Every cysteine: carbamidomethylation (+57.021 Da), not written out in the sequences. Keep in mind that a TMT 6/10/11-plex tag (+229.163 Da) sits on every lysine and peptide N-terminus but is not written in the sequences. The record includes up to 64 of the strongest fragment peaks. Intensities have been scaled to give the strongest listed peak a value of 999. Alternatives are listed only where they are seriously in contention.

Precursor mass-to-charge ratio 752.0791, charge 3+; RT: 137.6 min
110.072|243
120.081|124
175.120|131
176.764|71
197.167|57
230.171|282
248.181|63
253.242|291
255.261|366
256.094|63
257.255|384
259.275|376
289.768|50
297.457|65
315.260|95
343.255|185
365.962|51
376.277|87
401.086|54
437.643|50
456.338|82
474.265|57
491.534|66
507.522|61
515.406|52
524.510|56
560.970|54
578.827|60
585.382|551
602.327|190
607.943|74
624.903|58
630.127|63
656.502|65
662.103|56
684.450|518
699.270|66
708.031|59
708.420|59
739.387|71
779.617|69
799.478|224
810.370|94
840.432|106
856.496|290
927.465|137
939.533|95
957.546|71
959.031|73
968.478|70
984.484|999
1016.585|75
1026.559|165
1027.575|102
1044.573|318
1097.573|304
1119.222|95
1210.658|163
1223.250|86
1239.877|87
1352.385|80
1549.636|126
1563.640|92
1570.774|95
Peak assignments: 175.120 is y(1) +R, 474.265 is y(4) +EAV, 602.327 is y(5) +Q, 739.387 is y(6) +H, 840.432 is y(7) +T, 927.465 is y(8) +S, 984.484 is y(9) +G, 1097.573 is y(10) +I, 1210.658 is y(11) +L, 1570.774 is y(15), 343.255 is b(1) +I, 456.338 is b(2) +L, 585.382 is b(3) +E, 684.450 is b(4) +V, 799.478 is b(5) +N(deam), 856.496 is b(6) +G, 957.546 is b(7) +T, 1044.573 is b(8) +S, 939.533 is b(7)-H2O, 1026.559 is b(8)-H2O, 315.260 is a(1), 1016.585 is a(8), 110.072 is imm(H), 230.171 is cleaved tag
Match: ILEVN(deam)GTSLIGSTHQEAVR, probability 99%
Mods: deamidation on N5 | Molecular formula: C94[13C]4H165N26[15N]O33 | Precursor mass error: -0.6 ppm | Intensity explained: 58% | Bond coverage: 16 of 18 | Protein match: Protein scribble (MGAL_10B085492, A0A8B6F0T3) | Organism: Mytilus galloprovincialis | Measured neutral mass: 2253.215 Da | Order not shown by the fragments: E16-V18

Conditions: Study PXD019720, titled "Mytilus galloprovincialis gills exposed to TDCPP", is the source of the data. Origin (species): Mytilus galloprovincialis. Mediterranean mussels were exposed for 7 and 28 days to seawater (control), an acetone solvent control, or 10 µg/L of the flame retardant TDCPP, and their gill proteomes were compared. Gill protein pools from the six treatments were labelled with TMT 6-plex, with one pool per treatment in each of three multiplexed experiments. Each experiment was split into eight high-pH reversed-phase fractions. Conditions of this sample: run type: fraction series; material: gills; mixed conditions: control, solvent control (acetone) and TDCPP 10 µg/L at 7 and 28 days; extract: high pH reversed-phase peptide fraction; fraction: fraction 7. Digestion protease: trypsin. The instrument in this experiment was LTQ Orbitrap Elite.